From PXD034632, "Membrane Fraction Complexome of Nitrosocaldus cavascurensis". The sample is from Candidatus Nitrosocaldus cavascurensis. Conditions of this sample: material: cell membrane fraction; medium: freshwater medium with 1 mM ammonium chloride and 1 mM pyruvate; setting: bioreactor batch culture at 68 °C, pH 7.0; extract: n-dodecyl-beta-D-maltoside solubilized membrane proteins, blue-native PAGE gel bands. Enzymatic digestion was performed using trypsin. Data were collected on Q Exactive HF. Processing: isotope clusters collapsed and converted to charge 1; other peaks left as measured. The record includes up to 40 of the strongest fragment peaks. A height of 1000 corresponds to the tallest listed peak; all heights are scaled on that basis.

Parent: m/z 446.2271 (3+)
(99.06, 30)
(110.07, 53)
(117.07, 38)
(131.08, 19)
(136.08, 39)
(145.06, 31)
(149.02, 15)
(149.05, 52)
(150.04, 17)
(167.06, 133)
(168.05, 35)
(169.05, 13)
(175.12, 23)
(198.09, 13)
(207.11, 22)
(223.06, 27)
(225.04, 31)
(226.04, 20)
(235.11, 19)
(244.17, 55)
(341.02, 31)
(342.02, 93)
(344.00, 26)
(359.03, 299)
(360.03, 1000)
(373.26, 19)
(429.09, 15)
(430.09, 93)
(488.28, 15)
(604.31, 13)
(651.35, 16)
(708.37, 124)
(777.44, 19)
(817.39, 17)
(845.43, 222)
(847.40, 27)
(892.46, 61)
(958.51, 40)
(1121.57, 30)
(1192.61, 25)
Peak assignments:
y(1)+ 175.12
y(3)+ 373.26
y(4)+ 488.28
y(5)+ 651.35
y(6)+ 708.37
y(7)+ 845.43
y(8)+ 958.51
y(9)+ 1121.57
y(10)+ 1192.61
b(2)+ 145.06
b(3)-H2O+ 198.09
a(2)+ 117.07
imm. H 110.07
imm. Y 136.08
Rank 1: GSAYIHGYDVVR
Certainty: near certain, 99%
Modifications: none
Molecular formula: C60H89N17O18
Theoretical neutral mass: 1335.6571 Da
Precursor error: +1.7 ppm
Intensity explained: 24%
Bonds covered: 9 of 11
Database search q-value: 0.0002
Protein: ATPase component (HGP, A0A2K5AS36)
Position in protein: 62-73
Precursor neutral mass: 1335.659 Da